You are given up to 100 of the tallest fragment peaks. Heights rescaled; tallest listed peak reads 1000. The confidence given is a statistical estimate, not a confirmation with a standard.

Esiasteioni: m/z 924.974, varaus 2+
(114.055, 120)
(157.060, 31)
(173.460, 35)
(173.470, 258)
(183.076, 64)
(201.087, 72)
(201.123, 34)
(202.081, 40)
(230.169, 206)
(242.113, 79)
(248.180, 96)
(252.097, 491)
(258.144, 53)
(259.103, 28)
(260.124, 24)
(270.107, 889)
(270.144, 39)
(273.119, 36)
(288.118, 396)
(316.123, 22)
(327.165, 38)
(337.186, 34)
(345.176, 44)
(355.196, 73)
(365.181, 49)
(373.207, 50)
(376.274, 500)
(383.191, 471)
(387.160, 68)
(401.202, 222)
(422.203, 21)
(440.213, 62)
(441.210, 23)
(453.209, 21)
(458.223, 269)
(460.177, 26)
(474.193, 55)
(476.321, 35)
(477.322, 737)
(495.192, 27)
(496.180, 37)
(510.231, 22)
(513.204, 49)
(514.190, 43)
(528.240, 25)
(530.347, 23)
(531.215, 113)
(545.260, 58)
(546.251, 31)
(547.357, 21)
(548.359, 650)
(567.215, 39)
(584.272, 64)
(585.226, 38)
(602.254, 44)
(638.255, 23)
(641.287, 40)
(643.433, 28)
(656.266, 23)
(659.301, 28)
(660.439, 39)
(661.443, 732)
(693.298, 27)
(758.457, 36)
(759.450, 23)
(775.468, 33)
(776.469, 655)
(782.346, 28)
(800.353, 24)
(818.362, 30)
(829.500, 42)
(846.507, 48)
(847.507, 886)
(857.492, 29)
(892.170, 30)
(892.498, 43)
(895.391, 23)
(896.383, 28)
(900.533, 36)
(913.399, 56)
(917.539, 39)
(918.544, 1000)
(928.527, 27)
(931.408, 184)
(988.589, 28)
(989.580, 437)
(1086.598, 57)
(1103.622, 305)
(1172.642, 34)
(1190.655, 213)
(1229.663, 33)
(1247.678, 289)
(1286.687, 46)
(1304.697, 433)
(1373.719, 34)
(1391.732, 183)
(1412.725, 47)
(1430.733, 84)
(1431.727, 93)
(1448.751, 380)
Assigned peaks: 376.274 (y1), 477.322 (y2), 548.359 (y3), 661.443 (y4), 776.469 (y5), 847.507 (y6), 918.544 (y7), 989.580 (y8), 1103.622 (y9), 1190.655 (y10), 1247.678 (y11), 1304.697 (y12), 1391.732 (y13), 1448.751 (y14), 114.055 (b1), 201.087 (b2), 288.118 (b3), 401.202 (b4), 458.223 (b5), 545.260 (b6), 659.301 (b8), 931.408 (b11), 530.347 (y3-H2O), 643.433 (y4-H2O), 758.457 (y5-H2O), 759.450 (y5-NH3), 829.500 (y6-H2O), 900.533 (y7-H2O), 1086.598 (y9-NH3), 1172.642 (y10-H2O), 1229.663 (y11-H2O), 1286.687 (y12-H2O), 1373.719 (y13-H2O), 1430.733 (y14-H2O), 1431.727 (y14-NH3), 183.076 (b2-H2O), 270.107 (b3-H2O), 383.191 (b4-H2O), 440.213 (b5-H2O), 584.272 (b7-H2O), 641.287 (b8-H2O), 913.399 (b11-H2O), 260.124 (a3), 373.207 (a4), 201.123 (SL internal), 202.081 (SN internal), 258.144 (SLG internal), 259.103 (GSN internal), 273.119 (SNA internal), 316.123 (GGSN internal), 345.176 (SSLG internal), 230.169 (whole tag)
Best candidate: [Acetyl]-ASSLGSGGSNAAADLATK[TMT6plex]
Conf.: 99%
Elemental formula: C73[13C]4H130N21[15N]O30 | Calculated monoisotopic mass: 1847.9428 Da | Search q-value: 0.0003 | Species: Chaetomium thermophilum

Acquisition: The sample analysed here came from Thermochaetoides thermophila. The sample: strain: CGMCC 3.17990; material: mycelium; medium: CCM medium; time: 3 days growth; temperature: 30, 50 and 55 °C mixed in one TMT set; fraction: 11. The proteins had been digested by trypsin. Data were collected with HCD fragmentation on Q Exactive Plus.